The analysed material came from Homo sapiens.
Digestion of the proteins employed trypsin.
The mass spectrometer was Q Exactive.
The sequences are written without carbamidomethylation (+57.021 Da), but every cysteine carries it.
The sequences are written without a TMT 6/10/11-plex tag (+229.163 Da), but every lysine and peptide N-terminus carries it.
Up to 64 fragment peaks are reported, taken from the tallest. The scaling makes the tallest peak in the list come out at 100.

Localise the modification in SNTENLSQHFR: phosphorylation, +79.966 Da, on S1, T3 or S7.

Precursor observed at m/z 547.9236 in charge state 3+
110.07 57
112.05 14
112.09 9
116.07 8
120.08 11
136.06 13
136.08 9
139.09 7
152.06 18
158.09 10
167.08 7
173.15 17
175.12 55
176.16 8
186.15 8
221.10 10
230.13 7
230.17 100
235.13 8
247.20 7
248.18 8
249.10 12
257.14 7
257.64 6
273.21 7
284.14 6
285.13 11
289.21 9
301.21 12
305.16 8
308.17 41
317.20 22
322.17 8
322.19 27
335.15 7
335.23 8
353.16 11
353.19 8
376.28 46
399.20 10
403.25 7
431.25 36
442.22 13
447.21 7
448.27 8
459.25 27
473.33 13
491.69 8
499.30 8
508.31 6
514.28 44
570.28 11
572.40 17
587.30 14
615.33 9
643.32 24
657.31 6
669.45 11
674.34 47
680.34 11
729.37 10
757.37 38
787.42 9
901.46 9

b1+ at 317.20 and b2+ at 431.25 can be matched with the modification on T3, but not with it on S1. Localization to T3 is in line with y5+ at 674.34, y6+ at 787.42 and y7+ at 901.46; localization to S7 is not. The position is T3, as in SNT(+79.97)ENLSQHFR.

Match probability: 0.99
Peak labels: 110.07: immonium H | 112.09: immonium R-NH3 | 120.08: immonium F | 158.09: y1-NH3+ | 175.12: y1+ | 230.13: y3++ | 230.17: tag ion | 257.14: internal HF-CO | 285.13: internal HF | 289.21: a1+ | 305.16: y2-NH3+ | 317.20: b1+ | 322.19: y2+ | 335.15: internal SQH-H2O | 353.16: internal SQH | 403.25: a2+ | 431.25: b2+ | 442.22: y3-NH3+ | 459.25: y3+ | 514.28: b3-H3PO4+ | 570.28: y4-NH3+ | 587.30: y4+ | 643.32: b4-H3PO4+ | 657.31: y5-NH3+ | 674.34: y5+ | 757.37: b5-H3PO4+ | 787.42: y6+ | 901.46: y7+